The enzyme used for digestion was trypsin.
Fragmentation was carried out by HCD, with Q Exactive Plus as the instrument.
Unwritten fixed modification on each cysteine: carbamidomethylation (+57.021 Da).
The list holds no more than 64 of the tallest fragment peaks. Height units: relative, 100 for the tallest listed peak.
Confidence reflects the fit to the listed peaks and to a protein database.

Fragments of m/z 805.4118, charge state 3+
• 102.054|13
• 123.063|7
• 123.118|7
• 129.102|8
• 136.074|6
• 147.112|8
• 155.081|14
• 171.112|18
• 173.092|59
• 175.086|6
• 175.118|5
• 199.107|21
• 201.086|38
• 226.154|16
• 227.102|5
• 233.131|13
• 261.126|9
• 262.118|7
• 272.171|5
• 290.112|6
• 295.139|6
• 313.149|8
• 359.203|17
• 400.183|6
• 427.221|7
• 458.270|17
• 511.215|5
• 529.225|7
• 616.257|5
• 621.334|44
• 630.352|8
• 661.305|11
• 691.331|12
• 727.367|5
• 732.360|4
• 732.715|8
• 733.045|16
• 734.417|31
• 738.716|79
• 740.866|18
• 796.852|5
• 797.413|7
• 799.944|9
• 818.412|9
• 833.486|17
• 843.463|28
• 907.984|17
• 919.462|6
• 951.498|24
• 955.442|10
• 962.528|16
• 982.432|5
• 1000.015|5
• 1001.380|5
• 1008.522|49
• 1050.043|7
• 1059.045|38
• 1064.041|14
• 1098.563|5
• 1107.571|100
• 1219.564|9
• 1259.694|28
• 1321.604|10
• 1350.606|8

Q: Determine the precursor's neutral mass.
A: 2413.214 Da, which is the difference m/z − 1.00728 multiplied by 3.

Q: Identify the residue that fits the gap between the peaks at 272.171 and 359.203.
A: The gap equals 87.032 and corresponds to serine (S), which has a residue mass of 87.032.

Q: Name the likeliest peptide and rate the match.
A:
- AEPTNSESGGPKPSIEVIYVSPR (confidence 99%)

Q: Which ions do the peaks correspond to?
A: 175.118 = y_1+; 272.171 = y_2+; 359.203 = y_3+; 458.270 = y_4+; 621.334 = y_5+; 734.417 = y_6+; 833.486 = y_7+; 962.528 = y_8+; 1259.694 = y_11+; 630.352 = y_11++; 799.944 = y_15++; 843.463 = y_16++; 907.984 = y_17++; 951.498 = y_18++; 1008.522 = y_19++; 1059.045 = y_20++; 1107.571 = y_21++; 738.716 = y_21+++; 201.086 = b_2+; 1000.015 = y_19-NH3++; 1050.043 = y_20-H2O++; 1098.563 = y_21-H2O++; 1321.604 = b_14-H2O+; 661.305 = b_14-H2O++; 173.092 = a_2+; 155.081 = internal-GP; 171.112 = internal-PT-CO; 199.107 = internal-PT; 226.154 = internal-PK; 227.102 = internal-EP; 295.139 = internal-PTN-H2O; 313.149 = internal-PTN; 400.183 = internal-PTNS; 427.221 = internal-PSIE; 529.225 = internal-PTNSE; 616.257 = internal-PTNSES; 102.054 = imm. E; 136.074 = imm. Y